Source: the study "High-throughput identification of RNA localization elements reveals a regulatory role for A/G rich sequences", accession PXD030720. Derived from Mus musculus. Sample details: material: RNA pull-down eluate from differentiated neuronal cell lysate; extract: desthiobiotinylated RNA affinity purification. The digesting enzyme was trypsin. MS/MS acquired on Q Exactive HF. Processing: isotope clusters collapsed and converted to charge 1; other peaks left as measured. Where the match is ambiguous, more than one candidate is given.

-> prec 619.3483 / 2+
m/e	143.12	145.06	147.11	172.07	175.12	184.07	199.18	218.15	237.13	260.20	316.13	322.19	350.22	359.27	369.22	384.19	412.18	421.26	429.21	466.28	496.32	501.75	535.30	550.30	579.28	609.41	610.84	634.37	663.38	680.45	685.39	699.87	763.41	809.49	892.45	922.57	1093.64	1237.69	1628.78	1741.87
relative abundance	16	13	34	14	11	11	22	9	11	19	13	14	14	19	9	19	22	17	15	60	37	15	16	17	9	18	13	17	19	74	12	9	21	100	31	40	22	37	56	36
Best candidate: GSGNLEAIHVIK
Posterior probability: 99%
Mods: none
Formula: C54H92N16O17
Theoretical neutral mass: 1236.6826 Da
Precursor error: -0.5 ppm
Bonds covered: 9 of 11
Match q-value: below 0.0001
Source protein: T-complex protein 1 subunit beta (Cct2, P80314)
Neutral mass: 1236.682 Da
Peak identities: 145.06 b2 | 147.11 y1 | 172.07 GN internal | 184.07 b3-H2O | 237.13 HV internal | 260.20 y2 | 316.13 b4 | 322.19 AIH internal | 350.22 IHV internal | 359.27 y3 | 412.18 b5-NH3 | 421.26 AIHV internal | 429.21 b5 | 496.32 y4 | 609.41 y5 | 610.84 p-NH3++ | 680.45 y6 | 809.49 y7 | 922.57 y8 | 1093.64 y10 | 1237.69 p